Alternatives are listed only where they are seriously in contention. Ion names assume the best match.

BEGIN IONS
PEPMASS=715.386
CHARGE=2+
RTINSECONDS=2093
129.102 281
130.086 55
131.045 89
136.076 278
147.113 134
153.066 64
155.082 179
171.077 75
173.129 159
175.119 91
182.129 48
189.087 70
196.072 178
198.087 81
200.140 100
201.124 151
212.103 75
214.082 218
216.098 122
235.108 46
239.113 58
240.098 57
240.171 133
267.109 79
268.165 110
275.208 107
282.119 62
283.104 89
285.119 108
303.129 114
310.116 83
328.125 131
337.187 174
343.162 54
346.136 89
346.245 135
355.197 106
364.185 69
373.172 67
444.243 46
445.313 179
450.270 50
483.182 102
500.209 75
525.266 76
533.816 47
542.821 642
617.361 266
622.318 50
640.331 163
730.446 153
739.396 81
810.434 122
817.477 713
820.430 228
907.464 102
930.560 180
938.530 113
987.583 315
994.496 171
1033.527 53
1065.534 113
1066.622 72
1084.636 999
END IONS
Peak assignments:
m/z 147.113: y1 +K
m/z 275.208: y2 +K
m/z 346.245: y3 +A
m/z 445.313: y4 +V
m/z 617.361: y6 +GD
m/z 730.446: y7 +I
m/z 817.477: y8 +S
m/z 930.560: y9 +I
m/z 987.583: y10 +G
m/z 1084.636: y11 +P
m/z 542.821: y11++
m/z 131.045: b1 +(carb)-S
m/z 346.136: b3 +TN
m/z 500.209: b5 +PG
m/z 129.102: y1-H2O
m/z 130.086: y1-NH3
m/z 1066.622: y11-H2O
m/z 533.816: y11-H2O++
m/z 214.082: b2-H2O
m/z 328.125: b3-H2O
m/z 483.182: b5-NH3
m/z 155.082: internal PG
m/z 173.129: internal IS-CO
m/z 198.087: internal TN-H2O
m/z 200.140: internal AK
m/z 201.124: internal IS
m/z 212.103: internal NP
m/z 216.098: internal TN
m/z 268.165: internal PGI
m/z 343.162: internal GDVA
m/z 355.197: internal PGIS
m/z 373.172: internal SIGD
Candidates, best first:
* (carb)-STNPGISIGDVAKK (prob. 0.99)
Modified residues: carbamylation on the N-terminus
Bond coverage: 11 of 13
Residues the ladder does not order: T2-N3, G9-D10

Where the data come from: Sample from Homo sapiens. Sample details: clinical group: histologically normal; time: fetal; material: testis; extract: basic reversed-phase peptide fractionation; method: basic reversed-phase fractionation, LTQ Orbitrap Elite; fraction: 19. The peptides come from proteins digested with trypsin. Fragmentation was done with HCD.